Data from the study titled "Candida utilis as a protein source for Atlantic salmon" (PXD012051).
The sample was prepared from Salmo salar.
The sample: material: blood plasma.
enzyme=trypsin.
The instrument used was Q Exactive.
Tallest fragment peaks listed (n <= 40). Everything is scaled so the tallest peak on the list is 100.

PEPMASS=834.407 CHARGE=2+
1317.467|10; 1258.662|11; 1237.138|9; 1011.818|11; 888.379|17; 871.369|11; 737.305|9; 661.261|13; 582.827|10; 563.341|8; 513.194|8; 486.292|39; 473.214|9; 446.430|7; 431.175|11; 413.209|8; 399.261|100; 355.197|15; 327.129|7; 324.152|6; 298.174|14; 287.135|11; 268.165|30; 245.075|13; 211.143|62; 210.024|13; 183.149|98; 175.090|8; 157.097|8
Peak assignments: 399.261 [y4+], 486.292 [y5+], 287.135 [b3+], 661.261 [b6+], 513.194 [b5-NH3+], 871.369 [b8-NH3+], 268.165 [PLG internal], 298.174 [SPL internal], 355.197 [SPLG internal], 473.214 [NMNI internal]
Candidates, best first: {"ANTENMNIFFSPLGI": "good, 90%"}
Modifications: none | Formula: C75H114N18O23S | Calculated mass: 1666.8025 Da | Explained intensity: 43% | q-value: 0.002 | From protein: Alpha-1-antitrypsin homolog (LOC106608112, A0A1S3SAE4) | Position in protein: 77-91 | Order not shown by the fragments: A1-T3, E4-M6, N7-F10, P12-I15